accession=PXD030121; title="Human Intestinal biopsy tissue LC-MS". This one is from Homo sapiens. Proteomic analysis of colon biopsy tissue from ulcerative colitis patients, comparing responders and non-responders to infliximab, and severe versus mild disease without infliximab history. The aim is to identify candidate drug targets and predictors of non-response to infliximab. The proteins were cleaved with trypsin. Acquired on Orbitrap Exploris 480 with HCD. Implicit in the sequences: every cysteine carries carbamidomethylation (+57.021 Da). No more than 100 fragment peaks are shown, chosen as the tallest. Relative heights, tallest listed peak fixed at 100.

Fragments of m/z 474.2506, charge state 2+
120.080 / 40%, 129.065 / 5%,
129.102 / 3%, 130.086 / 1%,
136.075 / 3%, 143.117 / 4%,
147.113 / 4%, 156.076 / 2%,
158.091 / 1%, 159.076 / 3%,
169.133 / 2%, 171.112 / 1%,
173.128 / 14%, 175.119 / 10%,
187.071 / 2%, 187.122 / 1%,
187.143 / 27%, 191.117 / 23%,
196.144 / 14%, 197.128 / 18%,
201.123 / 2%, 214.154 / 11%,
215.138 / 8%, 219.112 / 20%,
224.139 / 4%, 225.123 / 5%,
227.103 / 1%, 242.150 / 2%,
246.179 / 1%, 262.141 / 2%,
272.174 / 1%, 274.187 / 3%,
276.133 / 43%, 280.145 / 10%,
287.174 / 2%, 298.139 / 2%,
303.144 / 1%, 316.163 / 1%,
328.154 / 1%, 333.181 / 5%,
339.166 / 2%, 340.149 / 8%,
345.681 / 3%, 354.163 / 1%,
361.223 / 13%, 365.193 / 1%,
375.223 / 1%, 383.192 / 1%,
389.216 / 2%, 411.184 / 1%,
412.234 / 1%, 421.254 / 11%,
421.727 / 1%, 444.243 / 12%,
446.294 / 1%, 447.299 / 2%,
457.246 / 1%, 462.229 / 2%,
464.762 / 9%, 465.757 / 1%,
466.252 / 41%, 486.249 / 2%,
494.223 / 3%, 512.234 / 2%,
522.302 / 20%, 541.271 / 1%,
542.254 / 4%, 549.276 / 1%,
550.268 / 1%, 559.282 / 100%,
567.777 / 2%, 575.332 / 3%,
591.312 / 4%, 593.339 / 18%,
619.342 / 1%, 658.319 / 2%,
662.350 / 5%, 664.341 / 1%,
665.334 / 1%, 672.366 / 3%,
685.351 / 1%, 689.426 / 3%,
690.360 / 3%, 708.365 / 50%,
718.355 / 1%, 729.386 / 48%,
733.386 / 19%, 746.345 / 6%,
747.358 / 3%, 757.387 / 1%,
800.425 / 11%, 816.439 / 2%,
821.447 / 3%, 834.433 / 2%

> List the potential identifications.
FAGLPETGR
Certainty: near certain
Other candidates: none close

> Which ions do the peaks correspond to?
120.08: F immonium | 129.07: int AG | 143.12: int GL-CO | 158.09: y_1-NH3 | 159.08: int TG | 171.11: int GL | 175.12: y_1 | 191.12: a_2 | 219.11: b_2 | 227.10: int PE | 242.15: int AGL | 276.13: b_3 | 280.15: y_5++ | 316.16: y_3-NH3 | 361.22: a_4 | 365.19: y_7++ | 389.22: b_4 | 462.23: y_4 | 541.27: y_5-H2O | 542.25: y_5-NH3 | 559.28: y_5 | 672.37: y_6 | 729.39: y_7 | 800.43: y_8

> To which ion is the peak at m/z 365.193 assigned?
The identity of the m/z 365.193 peak is y_7++: the last 7 residues (GLPETGR), charge 2+.

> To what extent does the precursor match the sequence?
The calculated m/z is 474.2509, so the error is -0.6 ppm.

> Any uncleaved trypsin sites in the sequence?
No missed cleavages.